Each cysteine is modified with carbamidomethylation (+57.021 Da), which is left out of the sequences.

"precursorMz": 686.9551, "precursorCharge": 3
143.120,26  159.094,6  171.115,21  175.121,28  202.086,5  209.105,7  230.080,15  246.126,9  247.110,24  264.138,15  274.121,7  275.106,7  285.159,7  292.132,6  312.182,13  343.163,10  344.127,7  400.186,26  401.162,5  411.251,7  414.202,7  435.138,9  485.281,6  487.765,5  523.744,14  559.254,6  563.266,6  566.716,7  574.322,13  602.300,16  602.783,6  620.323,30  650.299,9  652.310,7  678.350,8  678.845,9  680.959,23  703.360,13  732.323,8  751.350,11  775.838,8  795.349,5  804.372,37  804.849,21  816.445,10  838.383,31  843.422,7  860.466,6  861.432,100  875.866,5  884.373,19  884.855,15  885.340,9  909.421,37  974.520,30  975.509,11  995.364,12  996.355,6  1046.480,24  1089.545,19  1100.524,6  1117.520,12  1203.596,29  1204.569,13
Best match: QYCGSCWAHASTSAMADR
Confidence in the match: secure, 99%
Formula: C83H123N27O29S3 | Mass error: +14.2 ppm | Explained intensity: 30% | Bonds covered: 12 of 17 | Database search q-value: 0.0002 | Protein: Cathepsin Z (CTSZ, Q9UBR2) | Residues: 87-104 | Termini: one end was not made by the enzyme | Order not fixed by the main ion series: Q1-Y2, C3-G4, A14-D17
Fragment matches: 909.421 y9, 838.383 y8, 175.121 y1, 1046.480 y10, 264.138 a2, 523.744 y10²⁺, 1117.520 y11, 995.364 b8-H2O, 751.350 y7, 650.299 y6, 435.138 b3-NH3, 732.323 y13²⁺, 775.838 y14²⁺, 274.121 b2-H2O, 275.106 b2-NH3, 566.716 b9-H2O²⁺, 652.310 y12²⁺, 996.355 b8-NH3, 563.266 y5, 159.094 imm. W, 292.132 b2, 795.349 y15-H2O²⁺

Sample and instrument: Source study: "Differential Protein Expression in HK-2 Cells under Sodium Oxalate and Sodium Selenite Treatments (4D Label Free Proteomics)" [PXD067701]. Source organism: Homo sapiens. The sample: strain: HK-2; material: cells. Protease used: trypsin. Fragmentation by HCD; spectra measured on Q Exactive.